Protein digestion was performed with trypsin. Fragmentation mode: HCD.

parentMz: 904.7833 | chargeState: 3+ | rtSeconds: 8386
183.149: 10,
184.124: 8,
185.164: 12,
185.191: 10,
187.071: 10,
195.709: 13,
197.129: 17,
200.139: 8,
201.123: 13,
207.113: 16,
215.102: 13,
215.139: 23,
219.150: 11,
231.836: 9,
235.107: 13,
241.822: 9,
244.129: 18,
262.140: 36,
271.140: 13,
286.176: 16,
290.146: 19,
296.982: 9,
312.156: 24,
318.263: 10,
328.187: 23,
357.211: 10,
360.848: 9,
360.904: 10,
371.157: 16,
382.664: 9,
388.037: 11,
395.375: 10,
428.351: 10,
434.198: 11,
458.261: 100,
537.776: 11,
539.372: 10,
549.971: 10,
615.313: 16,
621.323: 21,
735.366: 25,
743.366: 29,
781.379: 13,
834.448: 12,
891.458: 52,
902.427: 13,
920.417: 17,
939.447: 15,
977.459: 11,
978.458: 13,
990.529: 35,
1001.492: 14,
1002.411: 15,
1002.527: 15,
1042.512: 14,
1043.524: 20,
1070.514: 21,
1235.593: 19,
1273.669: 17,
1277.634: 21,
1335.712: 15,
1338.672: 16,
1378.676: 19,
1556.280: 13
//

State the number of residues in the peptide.
Number of residues: 25.

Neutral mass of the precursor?
2711.328 Da, which is the difference m/z − 1.00728 multiplied by 3.

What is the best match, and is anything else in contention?
VDLMKEEGVSFVTGTEVGVNYPVDK
How sure: very high, 99%

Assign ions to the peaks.
458.261 y4
891.458 y8
262.140 y2
990.529 y9
735.366 y6
312.156 internal PVD
328.187 b3
621.323 y5
1277.634 y12
1070.514 b10-H2O
1378.676 y13
1235.593 b11
244.129 y2-H2O
197.129 internal PV
207.113 internal SF-CO
1001.492 b9
271.140 internal GVN
902.427 b8
201.123 internal VT
235.107 internal SF
215.102 b2
187.071 internal EG

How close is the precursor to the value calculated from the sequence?
The mass error is -3.1 ppm, as the calculated m/z is 904.7861.

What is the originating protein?
Glutamate synthase, small subunit (gltD-2, Q8KFC5), residues 210 to 234.

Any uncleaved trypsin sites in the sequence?
1 missed, following K5.

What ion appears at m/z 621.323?
The ion y5 accounts for m/z 621.323: the last 5 residues (YPVDK), charge 1+.